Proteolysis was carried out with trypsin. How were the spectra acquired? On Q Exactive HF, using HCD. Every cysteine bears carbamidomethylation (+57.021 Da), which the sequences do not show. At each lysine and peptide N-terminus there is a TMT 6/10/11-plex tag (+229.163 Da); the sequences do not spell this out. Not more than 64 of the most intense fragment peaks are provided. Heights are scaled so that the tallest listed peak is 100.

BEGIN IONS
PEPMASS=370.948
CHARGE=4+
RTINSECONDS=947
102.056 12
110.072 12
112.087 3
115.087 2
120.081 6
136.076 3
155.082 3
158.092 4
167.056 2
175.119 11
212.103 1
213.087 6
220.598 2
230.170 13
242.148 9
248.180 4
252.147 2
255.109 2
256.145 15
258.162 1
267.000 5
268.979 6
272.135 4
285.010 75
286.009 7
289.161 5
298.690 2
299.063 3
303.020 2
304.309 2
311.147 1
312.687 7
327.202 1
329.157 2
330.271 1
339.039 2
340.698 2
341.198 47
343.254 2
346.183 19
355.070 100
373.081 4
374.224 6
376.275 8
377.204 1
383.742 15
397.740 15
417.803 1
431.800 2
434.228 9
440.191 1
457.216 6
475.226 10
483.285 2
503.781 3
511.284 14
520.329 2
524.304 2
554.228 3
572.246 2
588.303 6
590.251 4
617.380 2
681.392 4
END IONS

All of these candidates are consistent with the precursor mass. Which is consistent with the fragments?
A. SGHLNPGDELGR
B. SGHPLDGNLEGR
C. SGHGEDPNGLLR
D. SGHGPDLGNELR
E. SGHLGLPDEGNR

E, peptide SGHLGLPDEGNR. b and y ions matched: 5 for A, 5 for B, 4 for C, 5 for D and 13 for E.

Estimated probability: 99%
Matched peaks:
m/z 341.20: b5++
m/z 346.18: y3
m/z 397.74: b6++
m/z 256.15: b3++
m/z 511.28: b3
m/z 230.17: tag ion
m/z 110.07: imm. H
m/z 102.06: imm. E
m/z 175.12: y1
m/z 475.23: y4
m/z 312.69: b4++
m/z 457.22: y4-H2O
m/z 374.22: b2
m/z 289.16: y2
m/z 681.39: b5
m/z 590.25: y5
m/z 158.09: y1-NH3
m/z 272.14: y2-NH3
m/z 112.09: imm. R-NH3
m/z 503.78: b8++
m/z 329.16: y3-NH3
m/z 572.25: y5-H2O
m/z 483.29: a3